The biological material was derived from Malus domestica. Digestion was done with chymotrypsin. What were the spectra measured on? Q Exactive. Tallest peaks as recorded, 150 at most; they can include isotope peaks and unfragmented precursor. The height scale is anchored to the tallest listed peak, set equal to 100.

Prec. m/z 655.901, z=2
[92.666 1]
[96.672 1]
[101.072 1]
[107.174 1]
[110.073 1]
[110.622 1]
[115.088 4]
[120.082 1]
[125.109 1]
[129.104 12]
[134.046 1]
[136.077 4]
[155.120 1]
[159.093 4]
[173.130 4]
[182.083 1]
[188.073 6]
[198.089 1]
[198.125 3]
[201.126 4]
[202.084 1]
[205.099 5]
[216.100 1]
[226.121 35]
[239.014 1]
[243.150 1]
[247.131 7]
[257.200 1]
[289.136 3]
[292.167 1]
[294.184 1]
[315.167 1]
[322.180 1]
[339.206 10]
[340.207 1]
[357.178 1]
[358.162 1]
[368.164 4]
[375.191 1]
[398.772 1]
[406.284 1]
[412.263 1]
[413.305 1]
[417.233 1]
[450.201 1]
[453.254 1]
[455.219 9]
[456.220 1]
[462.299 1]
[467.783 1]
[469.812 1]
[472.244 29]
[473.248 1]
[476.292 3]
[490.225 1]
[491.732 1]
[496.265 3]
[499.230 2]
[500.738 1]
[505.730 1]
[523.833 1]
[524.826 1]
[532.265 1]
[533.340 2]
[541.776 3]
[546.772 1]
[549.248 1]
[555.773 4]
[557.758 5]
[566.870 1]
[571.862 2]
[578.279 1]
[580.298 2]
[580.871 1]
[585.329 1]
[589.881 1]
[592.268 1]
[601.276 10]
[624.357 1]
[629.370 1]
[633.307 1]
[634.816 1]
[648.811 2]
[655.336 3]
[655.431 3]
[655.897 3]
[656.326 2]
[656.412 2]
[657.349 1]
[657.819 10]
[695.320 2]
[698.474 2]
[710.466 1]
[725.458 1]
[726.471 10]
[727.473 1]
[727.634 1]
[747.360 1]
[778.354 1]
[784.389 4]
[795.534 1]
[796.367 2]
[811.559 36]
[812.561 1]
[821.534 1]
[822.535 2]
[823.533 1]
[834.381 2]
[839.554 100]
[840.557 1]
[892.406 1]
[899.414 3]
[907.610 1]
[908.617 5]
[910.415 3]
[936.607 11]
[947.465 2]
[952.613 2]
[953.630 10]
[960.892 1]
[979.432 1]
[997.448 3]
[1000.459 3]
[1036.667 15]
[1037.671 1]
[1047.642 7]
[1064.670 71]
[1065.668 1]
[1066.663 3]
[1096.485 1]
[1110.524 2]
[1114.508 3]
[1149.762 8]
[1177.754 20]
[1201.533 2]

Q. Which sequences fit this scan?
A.
#1 KKRIEAIPQID [0.99]

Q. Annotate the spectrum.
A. 101.07 Imm-Q; 134.05 y1; 198.13 internal PQ-CO; 226.12 internal PQ; 247.13 y2; 257.20 b2; 339.21 internal IPQ; 340.21 internal IPQ iso1; 357.18 y3-H2O; 358.16 y3-NH3; 375.19 y3; 413.31 b3; 455.22 y4-NH3; 456.22 y4-NH3 iso1; 472.24 y4; 473.25 y4 iso1; 523.83 b9-H2O²⁺; 580.87 b10-NH3²⁺; 585.33 y5; 655.90 parent²⁺; 698.47 a6; 726.47 b6; 727.47 b6 iso1; 811.56 a7; 812.56 a7 iso1; 822.54 b7-NH3; 823.53 b7-NH3 iso1; 839.55 b7; 840.56 b7 iso1; 908.62 a8; 936.61 b8; 1036.67 a9; 1037.67 a9 iso1; 1047.64 b9-NH3; 1064.67 b9; 1065.67 b9 iso1; 1149.76 a10; 1177.75 b10

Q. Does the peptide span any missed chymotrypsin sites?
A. The peptide contains none.

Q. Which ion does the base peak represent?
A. m/z 839.554 is due to b7, that is, the first 7 residues (KKRIEAI), charge 1+.

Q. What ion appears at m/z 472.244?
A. The identity of the m/z 472.244 peak is y4: the last 4 residues (PQID), charge 1+.